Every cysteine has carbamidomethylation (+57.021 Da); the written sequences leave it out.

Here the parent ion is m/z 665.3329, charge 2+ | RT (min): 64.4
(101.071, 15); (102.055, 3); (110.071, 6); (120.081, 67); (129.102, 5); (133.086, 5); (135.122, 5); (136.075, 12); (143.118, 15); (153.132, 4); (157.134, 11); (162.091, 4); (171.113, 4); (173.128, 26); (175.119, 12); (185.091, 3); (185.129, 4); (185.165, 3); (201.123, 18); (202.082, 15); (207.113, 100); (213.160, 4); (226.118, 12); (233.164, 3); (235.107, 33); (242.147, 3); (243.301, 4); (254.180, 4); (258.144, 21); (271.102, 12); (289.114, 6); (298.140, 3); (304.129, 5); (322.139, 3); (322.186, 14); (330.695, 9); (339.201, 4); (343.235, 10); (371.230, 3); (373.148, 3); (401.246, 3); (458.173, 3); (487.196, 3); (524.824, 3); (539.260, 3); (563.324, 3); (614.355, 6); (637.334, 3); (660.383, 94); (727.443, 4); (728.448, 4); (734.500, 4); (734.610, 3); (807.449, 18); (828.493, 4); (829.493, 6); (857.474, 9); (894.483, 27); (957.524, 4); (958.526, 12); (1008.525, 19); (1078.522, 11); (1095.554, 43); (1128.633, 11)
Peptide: SFSNSFPQIFR
Posterior probability: 99%
Modifications: none
Formula: C62H88N16O17
Mass error: -0.1 ppm
Share of listed intensity explained: 66%
Organism: Homo sapiens
Observed mass: 1328.651 Da
Annotation:
(101.071, 15) (imm Q); (102.055, 3) (unknown); (110.071, 6) (unknown); (120.081, 67) (imm F); (129.102, 5) (unknown); (133.086, 5) (unknown); (135.122, 5) (unknown); (136.075, 12) (unknown); (143.118, 15) (unknown); (153.132, 4) (unknown); (157.134, 11) (unknown); (162.091, 4) (unknown); (171.113, 4) (unknown); (173.128, 26) (unknown); (175.119, 12) (y1); (185.091, 3) (unknown); (185.129, 4) (unknown); (185.165, 3) (unknown); (201.123, 18) (unknown); (202.082, 15) (internal SN); (207.113, 100) (a2); (213.160, 4) (unknown); (226.118, 12) (internal PQ); (233.164, 3) (unknown); (235.107, 33) (b2); (242.147, 3) (internal QI); (243.301, 4) (unknown); (254.180, 4) (unknown); (258.144, 21) (unknown); (271.102, 12) (internal SNS-H2O); (289.114, 6) (internal SNS); (298.140, 3) (unknown); (304.129, 5) (b3-H2O); (322.139, 3) (b3); (322.186, 14) (y2); (330.695, 9) (y5^2); (339.201, 4) (internal PQI); (343.235, 10) (unknown); (371.230, 3) (unknown); (373.148, 3) (unknown); (401.246, 3) (unknown); (458.173, 3) (unknown); (487.196, 3) (unknown); (524.824, 3) (unknown); (539.260, 3) (unknown); (563.324, 3) (y4); (614.355, 6) (unknown); (637.334, 3) (unknown); (660.383, 94) (y5); (727.443, 4) (unknown); (728.448, 4) (unknown); (734.500, 4) (unknown); (734.610, 3) (unknown); (807.449, 18) (y6); (828.493, 4) (unknown); (829.493, 6) (unknown); (857.474, 9) (unknown); (894.483, 27) (y7); (957.524, 4) (unknown); (958.526, 12) (unknown); (1008.525, 19) (y8); (1078.522, 11) (y9-NH3); (1095.554, 43) (y9); (1128.633, 11) (unknown)

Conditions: The sample derives from Homo sapiens. The sample: run type: fraction series; material: primary fibroblasts, quiescent; genotype: mixed 1:1: Atg5 knockout and wild type with vector; method: SILAC 13C6 Arg/Lys heavy (wild type) vs light (Atg5-/-), high-pH fractionation, Q Exactive; silac mix: heavy wild type plus vector, light Atg5-/-; fraction: fraction 8. The fragmentation method was HCD.